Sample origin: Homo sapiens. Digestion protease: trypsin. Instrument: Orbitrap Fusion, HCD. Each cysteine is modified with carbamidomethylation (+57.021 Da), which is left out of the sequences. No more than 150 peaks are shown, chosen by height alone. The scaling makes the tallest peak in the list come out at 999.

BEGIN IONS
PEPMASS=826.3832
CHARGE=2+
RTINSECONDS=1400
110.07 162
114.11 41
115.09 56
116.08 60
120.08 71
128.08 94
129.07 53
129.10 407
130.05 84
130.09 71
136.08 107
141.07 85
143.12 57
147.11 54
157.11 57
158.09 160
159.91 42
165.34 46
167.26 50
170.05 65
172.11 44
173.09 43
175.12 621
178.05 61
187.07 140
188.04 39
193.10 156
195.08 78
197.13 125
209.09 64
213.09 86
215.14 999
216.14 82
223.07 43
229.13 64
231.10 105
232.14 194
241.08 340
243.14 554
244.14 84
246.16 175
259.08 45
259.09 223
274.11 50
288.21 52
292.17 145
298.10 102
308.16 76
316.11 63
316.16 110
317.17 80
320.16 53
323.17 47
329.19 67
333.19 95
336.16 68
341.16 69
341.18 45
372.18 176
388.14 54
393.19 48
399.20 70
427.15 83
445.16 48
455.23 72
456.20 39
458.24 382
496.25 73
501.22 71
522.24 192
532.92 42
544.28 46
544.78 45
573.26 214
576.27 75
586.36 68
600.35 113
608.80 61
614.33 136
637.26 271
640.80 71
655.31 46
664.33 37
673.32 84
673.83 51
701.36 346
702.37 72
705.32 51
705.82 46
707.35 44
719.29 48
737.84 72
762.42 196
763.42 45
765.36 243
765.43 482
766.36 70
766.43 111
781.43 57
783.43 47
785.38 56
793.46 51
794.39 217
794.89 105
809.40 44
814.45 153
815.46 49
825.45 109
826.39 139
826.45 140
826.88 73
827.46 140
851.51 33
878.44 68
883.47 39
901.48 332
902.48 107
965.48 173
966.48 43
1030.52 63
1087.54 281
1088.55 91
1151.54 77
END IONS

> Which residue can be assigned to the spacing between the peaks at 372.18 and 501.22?
The spacing comes out at 129.04. That corresponds to glutamate (E), residue mass 129.04.

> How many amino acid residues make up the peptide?
Peptide length = 14 residues.

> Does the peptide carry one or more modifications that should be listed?
Yes, the following: deamidation on Q6 and oxidation on M12.

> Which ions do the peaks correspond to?
y1-H2O at 157.11, y1-NH3 at 158.09, y1 at 175.12, a2 at 215.14, a2 isotope at 216.14, y2-NH3 at 229.13, b2 at 243.14, b2 isotope at 244.14, y2 at 246.16, internal-GQ(+0.98)S at 274.11, internal-EEG-H2O at 298.10, internal-EEG at 316.11, y3-CH4SO at 329.19, b3 at 372.18, internal-EEE at 388.14, y3 at 393.19, internal-EEEG at 445.16, y4-CH4SO at 458.24, b4 at 501.22, y4 at 522.24, y10-CH4SO 2+ at 544.28, y10-CH4SO 2+ isotope at 544.78, y5-CH4SO at 573.26, y10 2+ at 576.27, y11-CH4SO 2+ at 608.80, y5 at 637.26, y11 2+ at 640.80, y12-CH4SO 2+ at 673.32, y12-CH4SO 2+ isotope at 673.83, y6-CH4SO at 701.36, y6-CH4SO isotope at 702.37, y12 2+ at 705.32, y12 2+ isotope at 705.82, y6 at 765.36, y6 isotope at 766.36, prec-CH4SO 2+ at 794.39, prec-CH4SO 2+ isotope at 794.89, y7-CH4SO at 814.45, y7 at 878.44, y8-CH4SO at 901.48, y8-CH4SO isotope at 902.48, y8 at 965.48, y8 isotope at 966.48, y9-CH4SO at 1030.52, y10-CH4SO at 1087.54, y10-CH4SO isotope at 1088.55, y10 at 1151.54

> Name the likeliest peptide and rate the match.
LEEEGQ(+0.98)SLKDEM(+15.99)AR
Chance of being right: 0.98
Could also be: none

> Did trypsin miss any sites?
The peptide has 1, after K9.